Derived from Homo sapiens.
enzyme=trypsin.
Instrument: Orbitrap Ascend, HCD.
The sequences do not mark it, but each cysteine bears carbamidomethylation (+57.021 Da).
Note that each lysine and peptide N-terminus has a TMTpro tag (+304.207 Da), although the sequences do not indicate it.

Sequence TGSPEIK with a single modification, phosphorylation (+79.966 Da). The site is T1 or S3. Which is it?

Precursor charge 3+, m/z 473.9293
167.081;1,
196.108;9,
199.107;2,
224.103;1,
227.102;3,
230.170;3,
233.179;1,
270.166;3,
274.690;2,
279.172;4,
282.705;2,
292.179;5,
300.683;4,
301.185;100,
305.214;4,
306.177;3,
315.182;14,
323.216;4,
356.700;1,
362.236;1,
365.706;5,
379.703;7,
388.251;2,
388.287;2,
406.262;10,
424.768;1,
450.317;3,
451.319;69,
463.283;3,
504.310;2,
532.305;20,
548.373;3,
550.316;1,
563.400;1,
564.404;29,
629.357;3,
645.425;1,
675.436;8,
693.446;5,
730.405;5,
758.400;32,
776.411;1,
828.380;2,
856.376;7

The ions b1 at 406.262 and b2 at 463.283 fit S3 and not T1. The residue carrying it is S3: TGS(ph)PEIK.

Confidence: 0.99
What each peak is: 199.107 internal-PE-CO, 227.102 internal-PE, 282.705 y2++, 305.214 cleaved tag, 406.262 b1, 451.319 y1, 463.283 b2, 532.305 b3-H3PO4, 564.404 y2, 629.357 b4-H3PO4, 675.436 y3-H2O, 693.446 y3, 758.400 b5-H3PO4, 828.380 a5, 856.376 b5